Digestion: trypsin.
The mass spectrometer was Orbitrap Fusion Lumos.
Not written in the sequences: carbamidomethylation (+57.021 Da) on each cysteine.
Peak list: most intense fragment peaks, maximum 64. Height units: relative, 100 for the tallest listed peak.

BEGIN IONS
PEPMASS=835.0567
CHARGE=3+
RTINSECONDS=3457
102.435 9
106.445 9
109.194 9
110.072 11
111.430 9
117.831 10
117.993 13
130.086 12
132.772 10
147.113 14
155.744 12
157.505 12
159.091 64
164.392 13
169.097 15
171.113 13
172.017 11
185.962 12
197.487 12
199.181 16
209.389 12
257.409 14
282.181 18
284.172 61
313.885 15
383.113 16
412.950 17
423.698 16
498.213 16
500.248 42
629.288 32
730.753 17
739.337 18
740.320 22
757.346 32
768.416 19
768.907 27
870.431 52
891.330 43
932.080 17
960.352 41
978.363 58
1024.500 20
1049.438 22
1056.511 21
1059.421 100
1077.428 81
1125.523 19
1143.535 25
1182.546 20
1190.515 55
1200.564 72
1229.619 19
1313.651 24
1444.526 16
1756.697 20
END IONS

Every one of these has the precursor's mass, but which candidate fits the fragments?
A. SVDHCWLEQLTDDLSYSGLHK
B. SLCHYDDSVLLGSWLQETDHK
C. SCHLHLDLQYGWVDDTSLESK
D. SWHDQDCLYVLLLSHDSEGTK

Answer: B
Ion matches (b and y): 2 for A, 15 for B, 2 for C and 1 for D.

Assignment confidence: 99%
Labelled peaks: 1059.42: b9-H2O; 1077.43: b9; 1200.56: y10; 159.09: Imm-W; 284.17: y2; 978.36: b8; 1190.52: b10; 870.43: y7; 891.33: b7; 500.25: y4; 960.35: b8-H2O; 629.29: y5; 757.35: y6; 1143.54: y9; 1313.65: y11; 1049.44: a9; 740.32: y6-NH3; 1056.51: y8; 1182.55: y10-H2O; 1125.52: y9-H2O; 739.34: y6-H2O; 498.21: b4; 147.11: y1; 171.11: LG internal; 130.09: y1-NH3; 110.07: Imm-H